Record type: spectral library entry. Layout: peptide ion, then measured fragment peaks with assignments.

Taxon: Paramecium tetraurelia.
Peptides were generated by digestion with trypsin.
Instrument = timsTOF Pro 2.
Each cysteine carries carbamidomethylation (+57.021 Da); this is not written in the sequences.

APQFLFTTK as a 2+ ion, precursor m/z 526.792
> m_z:75.056; h:0.016
> m_z:84.045; h:0.074; label:imm(Q-NH3)
> m_z:84.081; h:0.097; label:imm(K-NH3)
> m_z:86.097; h:0.263; label:imm(L/I)
> m_z:101.071; h:0.212; label:imm(Q)
> m_z:115.086; h:0.064
> m_z:120.081; h:0.189; label:imm(F)
> m_z:129.102; h:0.121; label:y(1)-H2O
> m_z:130.086; h:0.072; label:y(1)-NH3
> m_z:132.531; h:0.016
> m_z:136.076; h:0.108
> m_z:141.102; h:0.318; label:a(2)
> m_z:143.118; h:0.253
> m_z:147.112; h:0.160; label:y(1)
> m_z:169.096; h:0.139; label:b(2)
> m_z:170.089; h:0.017
> m_z:175.118; h:0.128
> m_z:187.144; h:0.027
> m_z:188.759; h:0.016
> m_z:195.112; h:0.020
> m_z:198.124; h:0.066; label:int(PQ-CO)
> m_z:198.685; h:0.018
> m_z:213.123; h:0.021
> m_z:214.710; h:0.019
> m_z:215.139; h:0.020
> m_z:226.118; h:0.282; label:int(PQ)
> m_z:230.149; h:0.075; label:y(2)-H2O
> m_z:231.112; h:0.028
> m_z:236.998; h:0.030
> m_z:240.134; h:0.020
> m_z:248.160; h:0.106; label:y(2)
> m_z:279.143; h:0.032; label:b(3)-H2O
> m_z:297.155; h:0.026; label:b(3)
> m_z:314.968; h:0.027
> m_z:316.965; h:0.018
> m_z:328.957; h:0.096
> m_z:330.959; h:0.106
> m_z:348.971; h:0.038
> m_z:349.208; h:0.161; label:y(3)
> m_z:373.186; h:0.076; label:int(PQF)
> m_z:384.915; h:0.081
> m_z:389.217; h:0.025; label:int(QFL)
> m_z:409.017; h:0.020
> m_z:433.743; h:0.027; label:y(7)-H2O^2+
> m_z:445.240; h:0.026
> m_z:452.245; h:0.021
> m_z:473.756; h:0.028
> m_z:482.262; h:0.042; label:y(8)-H2O^2+
> m_z:496.274; h:0.193; label:y(4)
> m_z:504.281; h:0.031
> m_z:609.360; h:0.189; label:y(5)
> m_z:620.304; h:0.023
> m_z:696.353; h:0.050
> m_z:756.427; h:0.516; label:y(6)
> m_z:795.418; h:0.054
> m_z:799.394; h:0.027
> m_z:849.470; h:0.028
> m_z:866.475; h:0.051; label:y(7)-H2O
> m_z:867.457; h:0.224; label:y(7)-NH3
> m_z:882.444; h:0.122
> m_z:884.488; h:0.463; label:y(7)
> m_z:964.515; h:0.155; label:y(8)-NH3
> m_z:981.533; h:0.667; label:y(8)
> m_z:1051.584; h:1.000
Chance of being right: 0.99

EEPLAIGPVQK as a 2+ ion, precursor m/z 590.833
> m_z:84.045; h:0.054; label:imm(E-H2O)
> m_z:86.097; h:0.617; label:imm(L/I)
> m_z:97.474; h:0.061
> m_z:101.071; h:0.038; label:imm(Q)
> m_z:102.055; h:0.084; label:a(1)
> m_z:102.184; h:0.025
> m_z:110.071; h:0.209
> m_z:120.080; h:0.045
> m_z:129.102; h:0.090; label:y(1)-H2O
> m_z:130.086; h:0.028; label:y(1)-NH3
> m_z:136.075; h:0.125
> m_z:142.790; h:0.026
> m_z:147.112; h:0.105; label:y(1)
> m_z:181.559; h:0.023
> m_z:183.148; h:0.484; label:int(PL-CO)
> m_z:185.164; h:0.300
> m_z:185.178; h:0.028
> m_z:195.076; h:0.055
> m_z:197.127; h:0.046; label:int(PV)
> m_z:201.122; h:0.042
> m_z:210.026; h:0.024
> m_z:211.143; h:0.337; label:int(PL)
> m_z:213.086; h:0.092
> m_z:213.159; h:0.106
> m_z:214.750; h:0.033
> m_z:229.118; h:0.114
> m_z:231.096; h:0.238; label:a(2)
> m_z:241.081; h:0.136; label:b(2)-H2O
> m_z:254.148; h:0.047; label:int(GPV)
> m_z:257.160; h:0.035; label:y(2)-H2O
> m_z:258.144; h:0.055; label:y(2)-NH3
> m_z:259.091; h:0.148; label:b(2)
> m_z:275.170; h:0.123; label:y(2)
> m_z:282.180; h:0.413; label:int(PLA)
> m_z:283.143; h:0.149
> m_z:292.129; h:0.054
> m_z:328.187; h:0.042
> m_z:329.149; h:0.036
> m_z:338.133; h:0.173; label:b(3)-H2O
> m_z:340.270; h:0.027
> m_z:359.214; h:0.026
> m_z:367.266; h:0.040
> m_z:382.206; h:0.042; label:int(GPVQ)
> m_z:395.262; h:0.052; label:int(PLAI)
> m_z:400.198; h:0.034
> m_z:423.222; h:0.048
> m_z:451.219; h:0.214; label:b(4)-H2O
> m_z:461.788; h:0.266; label:y(9)^2+
> m_z:471.291; h:0.150; label:y(4)
> m_z:522.251; h:0.074; label:b(5)-H2O
> m_z:528.312; h:0.797; label:y(5)
> m_z:641.395; h:0.623; label:y(6)
> m_z:671.591; h:0.041
> m_z:712.432; h:1.000; label:y(7)
> m_z:825.513; h:0.238; label:y(8)
> m_z:889.451; h:0.055
> m_z:922.568; h:0.559; label:y(9)
> m_z:928.475; h:0.291
> m_z:929.487; h:0.392
> m_z:930.473; h:0.070
> m_z:964.239; h:0.051
> m_z:1066.515; h:0.045
> m_z:1181.422; h:0.051
Chance of being right: 0.99

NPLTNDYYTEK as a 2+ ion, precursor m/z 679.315
> m_z:141.147; h:0.018
> m_z:147.113; h:0.023; label:y(1)
> m_z:150.410; h:0.026
> m_z:150.842; h:0.023
> m_z:159.091; h:0.090
> m_z:162.086; h:0.027
> m_z:183.112; h:0.030
> m_z:186.123; h:0.025
> m_z:200.138; h:0.026
> m_z:211.107; h:0.027
> m_z:228.133; h:0.533
> m_z:235.143; h:0.040
> m_z:236.514; h:0.023
> m_z:241.519; h:0.023
> m_z:254.157; h:0.021
> m_z:291.133; h:0.027
> m_z:307.173; h:0.030; label:b(3)-H2O
> m_z:308.160; h:0.046; label:b(3)-NH3
> m_z:318.176; h:0.035
> m_z:327.200; h:0.155
> m_z:377.202; h:0.031; label:y(3)
> m_z:423.195; h:0.046
> m_z:454.723; h:0.028
> m_z:461.245; h:0.066
> m_z:493.707; h:0.029
> m_z:516.725; h:0.034
> m_z:560.276; h:0.051
> m_z:562.745; h:0.034
> m_z:563.258; h:0.033
> m_z:575.273; h:0.067
> m_z:590.284; h:0.037
> m_z:632.297; h:0.543
> m_z:634.289; h:0.038
> m_z:659.340; h:0.042
> m_z:665.297; h:0.048
> m_z:687.311; h:0.037
> m_z:703.325; h:0.051; label:y(5)
> m_z:704.328; h:0.267
> m_z:731.367; h:0.226
> m_z:738.164; h:0.034
> m_z:818.355; h:0.053; label:b(7)
> m_z:851.371; h:0.043
> m_z:867.392; h:0.605
> m_z:869.388; h:0.046
> m_z:894.429; h:0.078
> m_z:915.383; h:0.060
> m_z:932.398; h:0.144; label:y(7)
> m_z:1030.457; h:1.000
> m_z:1033.445; h:0.281; label:y(8)
> m_z:1129.522; h:0.492
> m_z:1142.513; h:0.396
> m_z:1146.526; h:0.060; label:y(9)
> m_z:1160.520; h:0.636
> m_z:1243.561; h:0.091
Chance of being right: 0.99